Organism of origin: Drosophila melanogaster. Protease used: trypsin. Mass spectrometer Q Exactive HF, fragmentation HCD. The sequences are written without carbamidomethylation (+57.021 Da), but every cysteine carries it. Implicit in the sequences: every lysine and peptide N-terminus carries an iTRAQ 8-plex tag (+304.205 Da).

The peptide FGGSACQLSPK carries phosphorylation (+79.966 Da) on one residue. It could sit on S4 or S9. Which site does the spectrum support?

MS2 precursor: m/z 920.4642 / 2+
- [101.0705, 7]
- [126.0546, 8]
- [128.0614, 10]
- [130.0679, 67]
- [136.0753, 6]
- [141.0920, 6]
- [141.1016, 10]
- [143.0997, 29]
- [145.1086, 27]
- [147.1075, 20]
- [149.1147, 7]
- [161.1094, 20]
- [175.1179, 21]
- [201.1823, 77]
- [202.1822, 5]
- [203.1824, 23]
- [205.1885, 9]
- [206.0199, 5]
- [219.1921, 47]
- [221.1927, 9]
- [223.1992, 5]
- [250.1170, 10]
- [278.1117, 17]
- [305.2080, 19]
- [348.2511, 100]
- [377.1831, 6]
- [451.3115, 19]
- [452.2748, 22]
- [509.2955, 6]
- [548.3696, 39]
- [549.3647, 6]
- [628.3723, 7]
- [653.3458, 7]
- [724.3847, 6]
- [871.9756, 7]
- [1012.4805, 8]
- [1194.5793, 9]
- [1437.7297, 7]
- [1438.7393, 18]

The modified site is S9, giving FGGSACQLS[Phospho]PK. b(4) at 653.3458, b(5) at 724.3847 and b(7) at 1012.4805 can be explained by S9 but not by S4.

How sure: secure, 99%
Peak identities:
451.3115 → y(1)
548.3696 → y(2)
452.2748 → b(1)
509.2955 → b(2)
653.3458 → b(4)
724.3847 → b(5)
1012.4805 → b(7)
1194.5793 → b(9)-H3PO4
101.0705 → imm. Q
305.2080 → cleaved tag